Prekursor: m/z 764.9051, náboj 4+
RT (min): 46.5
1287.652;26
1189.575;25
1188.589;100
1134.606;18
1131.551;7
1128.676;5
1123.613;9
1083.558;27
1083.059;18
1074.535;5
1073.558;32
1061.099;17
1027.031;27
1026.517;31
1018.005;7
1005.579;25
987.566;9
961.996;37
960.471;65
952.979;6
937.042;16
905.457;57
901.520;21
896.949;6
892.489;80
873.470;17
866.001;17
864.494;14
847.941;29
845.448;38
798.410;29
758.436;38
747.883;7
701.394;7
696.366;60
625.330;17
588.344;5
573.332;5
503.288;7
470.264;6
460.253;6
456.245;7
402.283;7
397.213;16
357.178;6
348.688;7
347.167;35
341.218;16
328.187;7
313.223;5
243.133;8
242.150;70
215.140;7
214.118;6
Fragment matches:
  402.283 y(3) +KVR
  588.344 y(5) +AD
  873.470 y(8) +DGL
  1123.613 y(10) +HL
  747.883 y(13) 2+ +NQE
  798.410 y(14) 2+ +T
  847.941 y(15) 2+ +V
  905.457 y(16) 2+ +D
  961.996 y(17) 2+ +L
  1026.517 y(18) 2+ +E
  1083.059 y(19) 2+ +I
  625.330 b(5)
  696.366 b(6) +A
  348.688 b(6) 2+
  397.213 b(7) 2+ +P
  892.489 b(8) +V
  1005.579 b(9) +I
  503.288 b(9) 2+
  1134.606 b(10) +E
  896.949 y(16)-NH3 2+
  1018.005 y(18)-NH3 2+
  1074.535 y(19)-NH3 2+
  987.566 b(9)-H2O
  1027.031 b(18)-H2O 2+
  1083.558 b(19)-H2O 2+
  864.494 a(8)
  215.140 int IE-CO
  242.150 int GLA
  243.133 int IE
  328.187 int LDV
  357.178 int DGLA
Putative IDs:
- RLPEEAPVIELDVTNQEHLDGLADKVR	0.99
Chemical formula: C132H218N38O45
Calculated monoisotopic mass: 3055.5938 Da
Error: -0.8 ppm
Matched intensity: 57%
Protein: Enoyl-[acyl-carrier-protein] reductase [NADH] (RAM_25150, A0A9R0NZJ6)
Position in protein: 53-79
Measured neutral mass: 3055.591 Da

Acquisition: The specimen is from Amycolatopsis mediterranei S699. Experimental condition: material: cells. The protease here was trypsin. Spectra from Q Exactive.